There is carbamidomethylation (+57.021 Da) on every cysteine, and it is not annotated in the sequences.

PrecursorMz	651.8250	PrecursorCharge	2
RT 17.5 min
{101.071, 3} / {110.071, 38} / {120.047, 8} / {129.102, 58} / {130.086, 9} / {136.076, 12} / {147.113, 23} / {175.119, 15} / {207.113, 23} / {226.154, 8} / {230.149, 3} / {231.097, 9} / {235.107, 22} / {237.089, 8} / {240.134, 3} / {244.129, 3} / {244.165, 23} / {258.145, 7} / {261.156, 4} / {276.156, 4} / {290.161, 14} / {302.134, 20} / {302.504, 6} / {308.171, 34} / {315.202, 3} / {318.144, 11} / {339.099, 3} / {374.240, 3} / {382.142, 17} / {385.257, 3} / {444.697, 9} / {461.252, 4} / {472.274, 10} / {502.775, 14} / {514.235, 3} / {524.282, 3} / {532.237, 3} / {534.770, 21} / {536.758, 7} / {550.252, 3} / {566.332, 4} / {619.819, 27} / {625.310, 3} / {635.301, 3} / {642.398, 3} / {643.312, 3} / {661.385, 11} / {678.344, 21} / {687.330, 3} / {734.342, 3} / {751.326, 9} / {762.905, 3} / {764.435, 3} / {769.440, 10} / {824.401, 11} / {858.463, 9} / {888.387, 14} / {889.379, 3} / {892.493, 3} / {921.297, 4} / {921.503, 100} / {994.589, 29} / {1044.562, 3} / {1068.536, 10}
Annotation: 147.113 [y1], 244.165 [y2], 661.385 [y6], 921.503 [y8], 461.252 [y8 2+], 1068.536 [y9], 534.770 [y9 2+], 235.107 [b2], 382.142 [b3], 129.102 [y1-H2O], 130.086 [y1-NH3], 226.154 [y2-H2O], 502.775 [y9-CH4SO 2+], 318.144 [b3-CH4SO], 207.113 [a2], 619.819 [precursor-CH4SO 2+], 643.312 [precursor-NH3 2+], 550.252 [PYSTT internal], 678.344 [PYSTTK internal], 136.076 [Y immonium]
Shortlist: {"AYM(ox)PYSTTKPK": "99%"}
Mods: oxidation on M3; Mass error: +2.2 ppm; Backbone bonds with an ion: 5 of 10; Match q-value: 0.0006; From protein: NADH dehydrogenase [ubiquinone] 1 alpha subcomplex subunit 12 (100116389, A0A7M6UM67); Residues: 121-131; Organism: Nasonia vitripennis; Neutral mass: 1301.635 Da; Residues whose order the peaks leave open: A1-Y2, P4-Y5, S6-K9

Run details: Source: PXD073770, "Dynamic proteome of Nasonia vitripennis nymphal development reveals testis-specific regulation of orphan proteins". Sample origin: Nasonia vitripennis. The protease here was trypsin. The instrument was Q Exactive HF.